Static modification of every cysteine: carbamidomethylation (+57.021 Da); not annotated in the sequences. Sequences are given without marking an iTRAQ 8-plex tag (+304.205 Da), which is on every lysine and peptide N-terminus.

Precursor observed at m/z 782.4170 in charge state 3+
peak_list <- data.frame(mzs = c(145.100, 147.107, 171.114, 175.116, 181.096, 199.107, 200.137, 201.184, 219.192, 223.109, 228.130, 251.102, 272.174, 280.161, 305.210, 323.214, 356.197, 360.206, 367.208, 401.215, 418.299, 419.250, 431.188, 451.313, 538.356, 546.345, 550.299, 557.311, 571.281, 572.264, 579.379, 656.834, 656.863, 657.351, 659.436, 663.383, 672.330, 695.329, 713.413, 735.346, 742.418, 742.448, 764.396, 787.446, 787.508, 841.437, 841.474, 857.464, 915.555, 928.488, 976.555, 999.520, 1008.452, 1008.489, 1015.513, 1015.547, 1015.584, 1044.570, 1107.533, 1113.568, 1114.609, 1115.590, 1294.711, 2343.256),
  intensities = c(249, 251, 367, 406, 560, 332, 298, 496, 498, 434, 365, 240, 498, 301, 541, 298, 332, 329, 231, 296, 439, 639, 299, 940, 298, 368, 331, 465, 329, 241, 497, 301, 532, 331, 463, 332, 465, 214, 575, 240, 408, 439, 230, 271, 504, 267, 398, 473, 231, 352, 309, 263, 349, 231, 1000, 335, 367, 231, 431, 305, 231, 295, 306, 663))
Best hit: LQLQQESGSASASSESK
How sure: fairly high
Runners-up: none in contention
PTMs: only the fixed ones; Formula: C83[13C]14H165N27[15N]2O37; Precursor error: -1.7 ppm; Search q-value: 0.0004; Protein match: G-patch domain-containing protein (Ahy_A06g027268, A0A445CN31); Residues: 234-250; Neutral mass: 2344.229 Da; Order not shown by the fragments: E6-A10, S11-E15
Labelled peaks: 451.313: y1 +K; 538.356: y2 +S; 999.520: y7; 418.299: b1 +L; 546.345: b2 +Q; 659.436: b3 +L; 787.508: b4 +Q; 915.555: b5 +Q; 1114.609: b7-NH3; 305.210: whole tag

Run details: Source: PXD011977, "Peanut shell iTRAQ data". Species sampled: Arachis hypogaea. The sample: run type: fraction series; material: shell; extract: high-pH reversed-phase peptide fraction; itraq channels: mixed treatment conditions. The sample was digested using trypsin. The measurements were made on TripleTOF 5600.